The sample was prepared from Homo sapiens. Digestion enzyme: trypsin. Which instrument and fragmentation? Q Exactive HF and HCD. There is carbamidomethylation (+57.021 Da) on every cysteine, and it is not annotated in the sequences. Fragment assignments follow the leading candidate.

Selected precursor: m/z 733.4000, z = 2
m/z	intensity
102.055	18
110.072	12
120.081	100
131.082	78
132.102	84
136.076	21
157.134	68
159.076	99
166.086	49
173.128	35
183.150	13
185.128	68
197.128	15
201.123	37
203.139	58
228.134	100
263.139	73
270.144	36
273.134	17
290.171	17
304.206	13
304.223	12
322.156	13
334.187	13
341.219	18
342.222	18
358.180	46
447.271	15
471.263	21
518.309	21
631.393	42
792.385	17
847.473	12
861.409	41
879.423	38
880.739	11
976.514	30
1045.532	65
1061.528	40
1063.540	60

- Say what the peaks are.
  102.055 [imm E], 110.072 [imm H], 132.102 [y1], 157.134 [a2], 185.128 [b2], 203.139 [y2], 290.171 [y3], 334.187 [int PVH], 447.271 [int PVHI], 518.309 [b5], 631.393 [b6], 847.473 [b8], 976.514 [b9], 1045.532 [b10-18], 1063.540 [b10]

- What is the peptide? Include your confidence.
  IAPVHIDTESISAL
Confidence: 99%
Other candidates: none found

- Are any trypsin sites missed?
  None.

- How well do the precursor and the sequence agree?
  The theoretical m/z is 733.3985, which gives an error of +2.1 ppm.

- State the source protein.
  Sister chromatid cohesion protein PDS5 homolog B (PDS5B, Q9NTI5), residues 608 to 621.